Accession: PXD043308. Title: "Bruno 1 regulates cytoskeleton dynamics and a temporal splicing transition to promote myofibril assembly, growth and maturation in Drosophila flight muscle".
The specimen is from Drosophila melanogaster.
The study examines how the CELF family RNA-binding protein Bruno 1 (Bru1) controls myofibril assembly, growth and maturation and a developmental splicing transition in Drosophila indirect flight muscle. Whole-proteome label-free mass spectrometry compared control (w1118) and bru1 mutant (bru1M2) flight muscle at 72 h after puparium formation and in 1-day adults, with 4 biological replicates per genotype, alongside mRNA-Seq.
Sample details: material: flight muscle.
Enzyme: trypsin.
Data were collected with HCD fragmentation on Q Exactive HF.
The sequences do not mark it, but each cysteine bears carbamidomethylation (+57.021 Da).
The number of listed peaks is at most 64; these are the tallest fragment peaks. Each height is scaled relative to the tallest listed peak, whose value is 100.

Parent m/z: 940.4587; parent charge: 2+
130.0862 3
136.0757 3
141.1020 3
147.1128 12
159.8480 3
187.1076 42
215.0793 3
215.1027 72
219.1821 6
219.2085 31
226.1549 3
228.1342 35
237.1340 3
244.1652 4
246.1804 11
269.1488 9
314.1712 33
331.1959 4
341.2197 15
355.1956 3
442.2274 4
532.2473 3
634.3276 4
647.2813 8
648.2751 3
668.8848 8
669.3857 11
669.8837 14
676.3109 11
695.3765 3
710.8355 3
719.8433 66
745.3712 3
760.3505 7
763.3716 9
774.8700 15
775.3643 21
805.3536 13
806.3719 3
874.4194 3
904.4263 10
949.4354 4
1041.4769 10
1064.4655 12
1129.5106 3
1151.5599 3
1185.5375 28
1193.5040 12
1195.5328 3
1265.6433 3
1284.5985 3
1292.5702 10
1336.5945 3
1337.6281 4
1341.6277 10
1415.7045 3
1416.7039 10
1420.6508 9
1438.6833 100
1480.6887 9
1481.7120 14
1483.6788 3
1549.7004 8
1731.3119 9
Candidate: DVVQPGVGSHVEGEDEVK
Assignment confidence: 99%
Modified residues: none
Elemental formula: C79H126N22O31
Precursor mass error: +3.7 ppm
Share of listed intensity explained: 67%
Order taken from the database: D1-V2, G8-S9, G13-E16
Identified fragments: 130.0862 y1-NH3 | 147.1128 y1 | 187.1076 a2 | 215.1027 b2 | 228.1342 int VQ | 237.1340 int HV | 246.1804 y2 | 314.1712 b3 | 442.2274 b4 | 676.3109 y6 | 695.3765 b7 | 710.8355 y14-H2O^2 | 719.8433 y14^2 | 774.8700 y15-H2O^2 | 775.3643 y15-NH3^2 | 805.3536 y7 | 874.4194 y17-NH3^2 | 904.4263 y8 | 1041.4769 y9 | 1185.5375 y11 | 1284.5985 y12 | 1341.6277 y13 | 1420.6508 y14-H2O | 1438.6833 y14 | 1549.7004 y15-NH3